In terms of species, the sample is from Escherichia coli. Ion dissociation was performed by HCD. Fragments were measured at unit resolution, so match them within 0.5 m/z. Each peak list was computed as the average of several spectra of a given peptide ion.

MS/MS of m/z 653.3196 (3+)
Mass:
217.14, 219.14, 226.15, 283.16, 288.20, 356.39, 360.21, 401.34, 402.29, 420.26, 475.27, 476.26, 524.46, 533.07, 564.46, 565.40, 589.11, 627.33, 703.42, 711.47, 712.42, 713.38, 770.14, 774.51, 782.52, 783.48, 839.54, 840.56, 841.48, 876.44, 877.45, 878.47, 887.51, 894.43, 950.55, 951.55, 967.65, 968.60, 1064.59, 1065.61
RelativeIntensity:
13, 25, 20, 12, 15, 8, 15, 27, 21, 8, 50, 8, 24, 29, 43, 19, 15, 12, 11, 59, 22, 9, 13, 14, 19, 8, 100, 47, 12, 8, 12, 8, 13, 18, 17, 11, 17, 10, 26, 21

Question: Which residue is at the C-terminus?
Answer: Arginine, R.

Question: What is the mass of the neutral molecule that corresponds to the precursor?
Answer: 1956.937 Da = 3 × (m/z − 1.00728).

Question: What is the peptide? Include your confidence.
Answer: AFSNPFDDPQGAFYILR, probability 0.99

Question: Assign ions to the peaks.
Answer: 219.14 b2, 288.20 y2 or b3-H2O, 356.39 y5 2+, 401.34 y3, 420.26 b4, 533.07 y9 2+, 564.46 y4, 565.40 y4 M+1, 589.11 b11 2+, 711.47 y5, 712.42 y5 M+1, 770.14 y13 2+, 782.52 y6, 783.48 y6 M+1, 839.54 y7, 840.56 y7 M+1, 876.44 b8-H2O, 894.43 b8, 950.55 y8-NH3, 951.55 y8-NH3 M+1, 967.65 y8, 968.60 y8 M+1, 1064.59 y9, 1065.61 y9 M+1

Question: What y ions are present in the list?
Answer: y3, y4, y5, y6, y7, y8, y9 and y13.

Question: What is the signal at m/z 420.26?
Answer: That's b4 at m/z 420.26, in other words the first 4 residues (AFSN), charge 1+.

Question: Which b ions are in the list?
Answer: b2, b4, b8 and b11.